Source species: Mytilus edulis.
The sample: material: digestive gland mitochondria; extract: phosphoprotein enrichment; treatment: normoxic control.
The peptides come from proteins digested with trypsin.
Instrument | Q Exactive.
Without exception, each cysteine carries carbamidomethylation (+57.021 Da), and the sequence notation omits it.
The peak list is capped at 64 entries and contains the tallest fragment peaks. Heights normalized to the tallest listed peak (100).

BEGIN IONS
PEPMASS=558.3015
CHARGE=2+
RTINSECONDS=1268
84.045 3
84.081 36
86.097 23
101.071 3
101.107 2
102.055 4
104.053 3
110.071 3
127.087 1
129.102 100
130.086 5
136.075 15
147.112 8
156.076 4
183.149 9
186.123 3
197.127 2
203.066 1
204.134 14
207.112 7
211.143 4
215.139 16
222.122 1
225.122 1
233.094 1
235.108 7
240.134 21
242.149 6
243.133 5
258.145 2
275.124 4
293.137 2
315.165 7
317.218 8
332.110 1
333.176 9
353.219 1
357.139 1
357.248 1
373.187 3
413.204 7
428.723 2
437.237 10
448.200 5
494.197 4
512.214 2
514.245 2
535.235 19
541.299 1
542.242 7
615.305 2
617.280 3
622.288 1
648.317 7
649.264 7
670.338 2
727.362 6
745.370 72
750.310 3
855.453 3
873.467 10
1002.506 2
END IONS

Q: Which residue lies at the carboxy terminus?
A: Lysine (K)

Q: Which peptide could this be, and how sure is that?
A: LEKPISN[+0.9840]EGK (99%)

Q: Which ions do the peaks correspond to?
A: y1+ (147.112), y2+ (204.134), y3+ (333.176), y4+ (448.200), y5+ (535.235), y6+ (648.317), y7+ (745.370), y7++ (373.187), y8+ (873.467), y8++ (437.237), y9+ (1002.506), b2+ (243.133), y1-H2O+ (129.102), y1-NH3+ (130.086), y2-H2O+ (186.123), y3-H2O+ (315.165), y7-H2O+ (727.362), y8-H2O+ (855.453), y8-NH3++ (428.723), b2-H2O+ (225.122), b3-H2O+ (353.219), a2+ (215.139), internal-PI-CO (183.149), internal-SN[+0.9840] (203.066), internal-PI (211.143), internal-EK-H2O (240.134), internal-EK (258.145), internal-SN[+0.9840]E (332.110), internal-PISN[+0.9840] (413.204), internal-PISN[+0.9840]E (542.242), imm(E-H2O) (84.045), imm(K-NH3) (84.081), imm(L/I) (86.097), imm(K) (101.107), imm(E) (102.055)

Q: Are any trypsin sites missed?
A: Zero.

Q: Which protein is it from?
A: Calreticulin (MEDL_18512, A0A8S3R7D4), residues 80 to 89; number of other genes with the same peptide: 1.

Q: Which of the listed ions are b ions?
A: b2.